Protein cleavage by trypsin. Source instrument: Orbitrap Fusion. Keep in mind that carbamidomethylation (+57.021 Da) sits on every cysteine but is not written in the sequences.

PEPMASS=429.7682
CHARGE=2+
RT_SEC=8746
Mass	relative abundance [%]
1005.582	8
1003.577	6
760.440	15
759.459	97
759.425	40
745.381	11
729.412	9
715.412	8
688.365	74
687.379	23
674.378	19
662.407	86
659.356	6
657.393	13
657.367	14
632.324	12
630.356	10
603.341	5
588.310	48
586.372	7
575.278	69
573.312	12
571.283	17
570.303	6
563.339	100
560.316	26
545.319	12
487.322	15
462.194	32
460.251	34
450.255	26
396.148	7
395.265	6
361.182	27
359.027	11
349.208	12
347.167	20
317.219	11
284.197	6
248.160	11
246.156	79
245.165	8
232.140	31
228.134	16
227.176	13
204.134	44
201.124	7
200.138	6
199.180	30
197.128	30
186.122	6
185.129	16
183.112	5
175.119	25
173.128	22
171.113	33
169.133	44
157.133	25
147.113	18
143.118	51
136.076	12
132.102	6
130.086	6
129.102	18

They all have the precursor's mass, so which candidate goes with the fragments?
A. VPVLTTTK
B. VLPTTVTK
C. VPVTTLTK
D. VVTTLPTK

Choice A, VPVLTTTK. Matched b and y ions stand at 8 for A, 3 for B, 6 for C and 3 for D.

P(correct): 0.99
Interpreted peaks: 563.34 y5; 759.46 y7; 662.41 y6; 169.13 a2; 197.13 b2; 450.26 y4; 129.10 y1-H2O; 147.11 y1; 349.21 y3; 248.16 y2; 130.09 y1-NH3